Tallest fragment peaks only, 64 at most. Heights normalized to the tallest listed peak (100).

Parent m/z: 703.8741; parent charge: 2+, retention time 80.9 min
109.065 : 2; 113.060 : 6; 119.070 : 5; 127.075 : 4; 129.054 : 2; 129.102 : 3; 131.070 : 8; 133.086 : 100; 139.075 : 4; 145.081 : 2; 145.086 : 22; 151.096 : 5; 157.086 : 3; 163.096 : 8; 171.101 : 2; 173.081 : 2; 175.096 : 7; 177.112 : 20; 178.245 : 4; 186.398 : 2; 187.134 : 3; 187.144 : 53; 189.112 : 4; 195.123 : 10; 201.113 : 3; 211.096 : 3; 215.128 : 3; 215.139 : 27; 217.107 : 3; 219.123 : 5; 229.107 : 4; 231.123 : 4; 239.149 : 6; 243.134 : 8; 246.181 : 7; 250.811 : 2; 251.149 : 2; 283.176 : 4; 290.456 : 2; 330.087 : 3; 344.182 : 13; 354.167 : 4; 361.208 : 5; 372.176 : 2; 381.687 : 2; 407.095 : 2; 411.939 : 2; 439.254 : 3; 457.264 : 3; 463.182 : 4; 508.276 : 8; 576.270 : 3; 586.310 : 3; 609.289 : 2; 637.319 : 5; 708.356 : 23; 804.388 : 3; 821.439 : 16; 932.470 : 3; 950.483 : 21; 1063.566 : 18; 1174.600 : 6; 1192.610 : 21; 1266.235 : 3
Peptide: TLELEIAEFDVK
Conf.: 50%
Other contenders: TLEIEIAEFDVK (50%)
These differ only by I and L, which have the same mass.
Precursor neutral mass: 1405.734 Da
Assignments, taking the likeliest candidate:
- y1-H2O, 129.10
- a2, 187.14
- b2, 215.14
- LE internal, 243.13
- y2, 246.18
- b3, 344.18
- ELE-H2O internal, 354.17
- y3, 361.21
- ELE internal, 372.18
- b4-H2O, 439.25
- b4, 457.26
- AEFD internal, 463.18
- y4, 508.28
- b5, 586.31
- y5, 637.32
- y6, 708.36
- y7, 821.44
- y8-H2O, 932.47
- y8, 950.48
- y9, 1063.57
- y10-H2O, 1174.60
- y10, 1192.61

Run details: Organism: Streptococcus pneumoniae. Sample conditions: strain: CCUG 17113; material: intact cells (surface-shaved peptides); medium: Columbia agar with 5% horse blood; time: 18 h (stationary phase); extract: trypsin surface shaving; method: Orbitrap Fusion Lumos, DDA. Digestion: trypsin.